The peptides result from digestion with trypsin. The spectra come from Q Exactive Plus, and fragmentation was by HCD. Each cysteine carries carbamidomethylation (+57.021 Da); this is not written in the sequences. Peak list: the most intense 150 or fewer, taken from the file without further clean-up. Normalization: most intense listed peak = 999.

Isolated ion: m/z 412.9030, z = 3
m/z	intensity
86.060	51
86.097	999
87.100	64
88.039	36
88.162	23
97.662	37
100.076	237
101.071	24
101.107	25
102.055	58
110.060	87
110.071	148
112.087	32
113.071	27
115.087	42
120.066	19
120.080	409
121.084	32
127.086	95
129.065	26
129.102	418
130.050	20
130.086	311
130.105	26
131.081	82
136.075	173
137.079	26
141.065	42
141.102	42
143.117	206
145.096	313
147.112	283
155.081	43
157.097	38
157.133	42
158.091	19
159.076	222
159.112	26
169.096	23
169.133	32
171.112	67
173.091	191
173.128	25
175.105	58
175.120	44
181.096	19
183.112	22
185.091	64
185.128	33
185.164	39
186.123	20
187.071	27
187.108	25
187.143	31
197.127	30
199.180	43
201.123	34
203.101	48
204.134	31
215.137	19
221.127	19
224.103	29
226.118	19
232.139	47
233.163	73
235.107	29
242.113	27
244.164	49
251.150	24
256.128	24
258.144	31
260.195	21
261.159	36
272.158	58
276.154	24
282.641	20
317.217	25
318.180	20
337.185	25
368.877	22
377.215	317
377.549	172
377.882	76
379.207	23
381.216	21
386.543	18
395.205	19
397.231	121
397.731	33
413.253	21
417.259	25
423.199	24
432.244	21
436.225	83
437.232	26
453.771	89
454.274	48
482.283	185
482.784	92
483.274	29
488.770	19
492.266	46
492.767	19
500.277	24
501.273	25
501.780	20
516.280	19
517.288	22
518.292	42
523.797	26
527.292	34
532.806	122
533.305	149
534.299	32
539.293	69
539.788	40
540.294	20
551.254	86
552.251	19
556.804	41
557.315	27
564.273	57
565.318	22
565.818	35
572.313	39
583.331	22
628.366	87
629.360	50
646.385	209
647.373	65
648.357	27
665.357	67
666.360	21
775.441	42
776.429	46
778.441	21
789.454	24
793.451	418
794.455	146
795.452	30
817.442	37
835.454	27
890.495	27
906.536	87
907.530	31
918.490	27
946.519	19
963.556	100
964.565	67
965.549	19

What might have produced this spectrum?
ATTGLFLRTEK
How sure: 0.99

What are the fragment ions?
86.097 [imm L/I], 129.102 [y1-H2O], 793.451 [y6], 120.080 [imm F], 145.096 [a2], 130.086 [y1-NH3], 147.112 [y1], 159.076 [TG internal], 646.385 [y5], 143.117 [GL-CO internal], 173.091 [b2], 482.283 [y8²⁺], 533.305 [y4], 794.455 [y6 13C], 532.806 [y9²⁺], 397.231 [y6²⁺], 963.556 [y8], 482.784 [y8²⁺ 13C], 453.771 [y7²⁺], 906.536 [y7], 131.081 [TG-CO internal], 233.163 [LF-CO internal], 964.565 [y8 13C], 171.112 [GL internal], 185.091 [TT-H2O internal], 87.100 [imm L/I 13C], 102.055 [imm E], 175.105 [TT-CO internal], 272.158 [TGL internal], 629.360 [y5-NH3], 203.101 [TT internal], 454.274 [y7²⁺ 13C], 776.429 [y6-NH3], 155.081 [b2-H2O], 141.065 [TG-H2O internal], 775.441 [y6-H2O], 261.159 [LF internal], 397.731 [y6²⁺ 13C], 112.087 [imm R-NH3], 121.084 [imm F 13C], 258.144 [y2-H2O], 795.452 [y6 13C2], 523.797 [y9-H2O²⁺], 130.105 [y1-H2O 13C], 101.107 [imm K], 417.259 [FLR internal], 500.277 [LRTE internal], 256.128 [b3-H2O], 276.154 [y2], 583.331 [y10²⁺], 318.180 [GLF internal], 516.280 [y4-NH3]

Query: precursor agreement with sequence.
Calculation gives m/z 412.9031, hence an error of -0.2 ppm.

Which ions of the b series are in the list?
b2.

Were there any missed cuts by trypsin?
Missed after R8; count 1.

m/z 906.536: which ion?
What appears at m/z 906.536 is y7, namely the last 7 residues (LFLRTEK), charge 1+.